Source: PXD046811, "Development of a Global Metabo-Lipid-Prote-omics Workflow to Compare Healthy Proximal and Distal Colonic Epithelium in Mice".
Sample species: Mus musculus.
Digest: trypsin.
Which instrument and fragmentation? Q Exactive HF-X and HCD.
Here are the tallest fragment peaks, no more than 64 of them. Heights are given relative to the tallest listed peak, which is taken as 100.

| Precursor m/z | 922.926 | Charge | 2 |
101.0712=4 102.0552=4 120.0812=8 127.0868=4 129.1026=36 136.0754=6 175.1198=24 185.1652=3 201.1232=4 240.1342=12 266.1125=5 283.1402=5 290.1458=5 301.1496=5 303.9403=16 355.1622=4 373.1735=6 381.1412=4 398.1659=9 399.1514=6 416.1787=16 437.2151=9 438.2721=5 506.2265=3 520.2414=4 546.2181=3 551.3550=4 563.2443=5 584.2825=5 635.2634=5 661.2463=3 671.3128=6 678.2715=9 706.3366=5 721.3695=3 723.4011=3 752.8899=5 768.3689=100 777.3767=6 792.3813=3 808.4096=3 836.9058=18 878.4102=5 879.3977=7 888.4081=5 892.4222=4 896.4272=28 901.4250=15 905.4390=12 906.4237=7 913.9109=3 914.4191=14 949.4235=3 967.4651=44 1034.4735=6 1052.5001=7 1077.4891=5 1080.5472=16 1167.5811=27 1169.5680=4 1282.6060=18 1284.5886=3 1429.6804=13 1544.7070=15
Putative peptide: [Carbamyl]-EKDFDSLAQPSFFDR (confidence 0.85)
Chemical formula: C82H117N21O28; Explained intensity: 69%; Cleavages seen: 14 of 14; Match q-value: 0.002; Species: Mus musculus
Fragment matches:
101.0712	immonium Q
102.0552	immonium E
120.0812	immonium F
175.1198	y1
201.1232	int SL
283.1402	b2-H2O
290.1458	y2
301.1496	b2
398.1659	b3-H2O
399.1514	b3-NH3
416.1787	b3
437.2151	y3
506.2265	int KDFD
546.2181	b4-NH3
563.2443	b4
584.2825	y4
661.2463	b5-NH3
671.3128	y5
678.2715	b5
706.3366	y12-H2O^2+
768.3689	y6
836.9058	y14^2+
878.4102	y7-H2O
879.3977	y7-NH3
896.4272	y7
913.9109	p-H2O^2+
914.4191	p-NH3^2+
949.4235	b8
967.4651	y8
1077.4891	b9
1080.5472	y9
1167.5811	y10
1282.6060	y11
1429.6804	y12
1544.7070	y13